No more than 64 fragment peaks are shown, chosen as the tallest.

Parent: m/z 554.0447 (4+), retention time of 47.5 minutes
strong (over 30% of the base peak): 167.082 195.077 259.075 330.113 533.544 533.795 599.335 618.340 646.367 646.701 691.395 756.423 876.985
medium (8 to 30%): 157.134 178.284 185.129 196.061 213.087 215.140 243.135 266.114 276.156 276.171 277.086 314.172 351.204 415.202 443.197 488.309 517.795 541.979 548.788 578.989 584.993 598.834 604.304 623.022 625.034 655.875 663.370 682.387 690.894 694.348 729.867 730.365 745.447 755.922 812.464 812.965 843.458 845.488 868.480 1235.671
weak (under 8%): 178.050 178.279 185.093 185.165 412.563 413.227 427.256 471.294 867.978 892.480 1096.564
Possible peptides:
* EM[Oxidation]ALELFKPFVM[Oxidation]KELVEK (99%)
Chemical formula: C102H165N21O29S2; Calculated mass: 2212.1524 Da; Matched intensity: 47%; Precursor neutral mass: 2212.150 Da; Order taken from the database: E1-M2, A3-L4, P9-V11, K13-E14, L15-V16, E17-K18
Annotation: 276.156: y(2)+, 488.309: y(4)+, 745.447: y(6)+, 892.480: y(7)+, 1235.671: y(10)+, 618.340: y(10)++, 412.563: y(10)+++, 682.387: y(11)++, 755.922: y(12)++, 812.464: y(13)++, 541.979: y(13)+++, 876.985: y(14)++, 584.993: y(14)+++, 646.367: y(16)+++, 277.086: b(2)+, 599.335: y(5)-H2O+, 867.978: y(14)-H2O++, 868.480: y(14)-NH3++, 213.087: b(2)-CH4SO+, 259.075: b(2)-H2O+, 330.113: b(3)-H2O+, 443.197: b(4)-H2O+, 314.172: internal-ALE, 427.256: internal-ALEL, 646.701: y(16)+++ isotope, 756.423: y(12)++ isotope, 812.965: y(13)++ isotope

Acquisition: Experimental condition: organism: Bacillus subtilis; material: purified RNA polymerase complex; genotype: RNAP from helD and rpoE (delta) deletion strain; treatment: delta and HelD added; extract: SEC-enriched crosslinked peptides; fraction: SEC fraction 8. Digestion was done with trypsin. Mass spectrometer used: Orbitrap Fusion Lumos.